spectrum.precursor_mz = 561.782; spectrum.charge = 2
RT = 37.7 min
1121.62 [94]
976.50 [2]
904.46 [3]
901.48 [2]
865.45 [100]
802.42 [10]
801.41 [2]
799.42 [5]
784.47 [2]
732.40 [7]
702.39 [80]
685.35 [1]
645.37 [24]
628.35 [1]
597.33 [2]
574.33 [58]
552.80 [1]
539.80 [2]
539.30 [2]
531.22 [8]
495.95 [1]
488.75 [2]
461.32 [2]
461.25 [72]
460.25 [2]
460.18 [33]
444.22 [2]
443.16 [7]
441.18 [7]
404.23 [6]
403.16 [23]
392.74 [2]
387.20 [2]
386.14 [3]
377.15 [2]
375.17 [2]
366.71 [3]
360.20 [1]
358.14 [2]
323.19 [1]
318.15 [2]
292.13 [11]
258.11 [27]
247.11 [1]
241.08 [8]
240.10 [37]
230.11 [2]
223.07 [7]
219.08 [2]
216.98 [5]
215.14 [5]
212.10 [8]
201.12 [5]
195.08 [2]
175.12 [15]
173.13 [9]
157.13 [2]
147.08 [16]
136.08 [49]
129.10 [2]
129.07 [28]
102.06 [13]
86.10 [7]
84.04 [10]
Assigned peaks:
ion	m/z
y1 +R	175.12
y4 +GTA	404.23
y5 +G	461.25
y6 +L	574.33
y7 +A	645.37
y8 +G	702.39
y9 +Y	865.45
b2 +EQ	258.11
y4-NH3	387.20
y5-NH3	444.22
y7-NH3	628.35
b2-H2O	240.10
b2-NH3	241.08
b3-H2O	403.16
b4-H2O	460.18
b5-H2O	531.22
a1	102.06
a2	230.11
internal-GA	129.07
internal-QY	292.13
imm E-H2O	84.04
imm L/I	86.10
imm Y	136.08
Possible sequences:
1) EQYGALGGTAR | confident, 99%
Modifications: none | Molecular formula: C47H75N15O17 | Matched intensity: 72% | Bonds covered: 7 of 10 | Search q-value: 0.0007 | Source protein: Argininosuccinate lyase (ASL, P04424) | Species: Homo sapiens | Observed mass: 1121.549 Da

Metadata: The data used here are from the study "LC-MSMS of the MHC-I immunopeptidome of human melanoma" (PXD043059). The sample was obtained from Homo sapiens. Sample details: extract: MHC class I immunoprecipitated peptides. These are peptides measured without any protease digest. Analysis was carried out on orbitrap.